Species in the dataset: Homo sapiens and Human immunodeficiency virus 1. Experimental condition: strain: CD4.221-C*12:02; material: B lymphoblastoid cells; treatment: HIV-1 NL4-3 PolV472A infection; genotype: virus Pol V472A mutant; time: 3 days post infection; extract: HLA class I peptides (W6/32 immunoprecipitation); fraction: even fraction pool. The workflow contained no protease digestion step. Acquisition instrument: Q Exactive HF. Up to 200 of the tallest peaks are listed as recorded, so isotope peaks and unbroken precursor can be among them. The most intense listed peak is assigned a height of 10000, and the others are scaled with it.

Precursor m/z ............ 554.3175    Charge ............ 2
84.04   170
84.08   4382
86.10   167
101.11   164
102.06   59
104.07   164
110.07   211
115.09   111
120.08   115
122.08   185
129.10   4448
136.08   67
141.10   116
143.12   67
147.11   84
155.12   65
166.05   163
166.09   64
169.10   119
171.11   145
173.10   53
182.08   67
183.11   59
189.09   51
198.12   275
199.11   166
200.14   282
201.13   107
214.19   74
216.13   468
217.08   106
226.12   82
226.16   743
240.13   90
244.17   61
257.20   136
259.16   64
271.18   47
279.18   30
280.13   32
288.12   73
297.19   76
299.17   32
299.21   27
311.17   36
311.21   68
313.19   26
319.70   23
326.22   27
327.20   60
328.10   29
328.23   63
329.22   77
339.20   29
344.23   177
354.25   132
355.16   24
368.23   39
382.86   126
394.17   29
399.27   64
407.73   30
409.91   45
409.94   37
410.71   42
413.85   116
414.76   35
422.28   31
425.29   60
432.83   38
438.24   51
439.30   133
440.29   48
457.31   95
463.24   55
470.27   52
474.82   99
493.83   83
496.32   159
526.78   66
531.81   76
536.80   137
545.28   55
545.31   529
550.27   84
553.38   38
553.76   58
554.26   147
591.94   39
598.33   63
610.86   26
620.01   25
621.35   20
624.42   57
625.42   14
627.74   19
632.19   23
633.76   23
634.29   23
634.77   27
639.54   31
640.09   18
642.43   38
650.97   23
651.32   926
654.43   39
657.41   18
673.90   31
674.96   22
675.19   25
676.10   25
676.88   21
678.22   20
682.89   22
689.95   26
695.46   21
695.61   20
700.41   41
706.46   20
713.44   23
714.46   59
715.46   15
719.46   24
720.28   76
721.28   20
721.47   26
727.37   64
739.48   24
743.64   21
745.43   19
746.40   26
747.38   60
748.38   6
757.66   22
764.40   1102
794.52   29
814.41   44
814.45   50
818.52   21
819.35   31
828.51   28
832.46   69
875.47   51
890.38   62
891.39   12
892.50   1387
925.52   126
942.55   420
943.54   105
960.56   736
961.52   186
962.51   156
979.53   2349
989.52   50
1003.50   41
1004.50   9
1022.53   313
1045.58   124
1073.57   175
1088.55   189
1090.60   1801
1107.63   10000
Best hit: KSKLTRNNF
Reliability: 0.99
PTMs: none; Molecular formula: C48H82N16O14; Matched intensity: 61%; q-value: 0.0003; Species: Homo sapiens; Neutral mass: 1106.620 Da
Fragment matches: 84.08 [immonium K-NH3]; 86.10 [immonium L/I]; 101.11 [a1]; 120.08 [immonium F]; 166.09 [y1]; 198.12 [b2-H2O]; 199.11 [b2-NH3]; 216.13 [b2]; 280.13 [y2]; 311.21 [int(SKL-H2O)]; 326.22 [b3-H2O]; 327.20 [b3-NH3]; 329.22 [int(SKL)]; 344.23 [b3]; 394.17 [y3]; 414.76 [b7^2]; 438.24 [y7-NH3^2]; 439.30 [b4-H2O]; 440.29 [b4-NH3]; 457.31 [b4]; 545.31 [precursor-H2O^2]; 550.27 [y4]; 634.29 [y5-NH3]; 651.32 [y5]; 714.46 [b6]; 715.46 [b6 isotope]; 746.40 [y6-H2O]; 747.38 [y6-NH3]; 748.38 [y6-NH3 isotope]; 764.40 [y6]; 828.51 [b7]; 875.47 [y7-NH3]; 892.50 [y7]; 925.52 [b8-NH3]; 942.55 [b8]; 961.52 [y8-H2O]; 962.51 [y8-NH3]; 979.53 [y8]; 1107.63 [precursor]